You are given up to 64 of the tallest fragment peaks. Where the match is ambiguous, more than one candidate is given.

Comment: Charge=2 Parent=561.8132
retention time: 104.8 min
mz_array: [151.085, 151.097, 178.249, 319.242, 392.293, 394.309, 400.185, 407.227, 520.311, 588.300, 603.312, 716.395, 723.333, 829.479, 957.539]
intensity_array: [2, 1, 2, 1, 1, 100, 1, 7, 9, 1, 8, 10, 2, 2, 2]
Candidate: IFQDVLLQF (leaning); ASTPFVLLQF (doubtful)
More than one peptide fits the precursor and some of the fragments.
Observed mass: 1121.612 Da
Peak annotations, assuming the first:
mz,ion
407.227,y3
520.311,y4
603.312,b5
716.395,b6
829.479,b7
957.539,b8

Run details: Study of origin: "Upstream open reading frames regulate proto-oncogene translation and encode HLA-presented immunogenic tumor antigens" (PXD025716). The sample comes from Homo sapiens. Experimental condition: material: CD34-enriched hematopoietic progenitor cells from mobilized blood; clinical group: benign (no hematological malignancy); extract: HLA class I peptides (W6/32 immunoaffinity); method: nano-LC-MS/MS, Orbitrap Fusion Lumos, CID, positive. The experiment did not involve protease digestion of the sample. MS/MS fragmentation: CID.